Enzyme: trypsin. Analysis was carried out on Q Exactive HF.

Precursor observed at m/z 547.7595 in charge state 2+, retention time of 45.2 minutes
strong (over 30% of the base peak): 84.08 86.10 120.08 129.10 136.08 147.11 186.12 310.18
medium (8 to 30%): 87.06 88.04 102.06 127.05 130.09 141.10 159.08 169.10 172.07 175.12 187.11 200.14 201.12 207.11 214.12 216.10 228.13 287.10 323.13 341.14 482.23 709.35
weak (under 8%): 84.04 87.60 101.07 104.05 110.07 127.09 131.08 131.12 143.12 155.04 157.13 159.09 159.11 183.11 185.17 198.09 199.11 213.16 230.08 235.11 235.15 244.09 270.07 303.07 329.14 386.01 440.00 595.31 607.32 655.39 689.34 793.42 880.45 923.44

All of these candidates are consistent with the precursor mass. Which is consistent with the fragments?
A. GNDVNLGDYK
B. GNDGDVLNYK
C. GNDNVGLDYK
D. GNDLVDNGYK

Answer: A
Totals of matched b and y ions: 8 for A, 5 for B, 6 for C and 5 for D.

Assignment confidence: confident, 99%
Assigned peaks:
- 84.08: imm. K-NH3
- 86.10: imm. L/I
- 87.06: imm. N
- 88.04: imm. D
- 129.10: y1-H2O
- 130.09: y1-NH3
- 136.08: imm. Y
- 147.11: y1
- 155.04: b2-NH3
- 172.07: b2
- 270.07: b3-NH3
- 287.10: b3
- 310.18: y2
- 329.14: internal NDV
- 482.23: y4
- 595.31: y5
- 709.35: y6
- 923.44: y8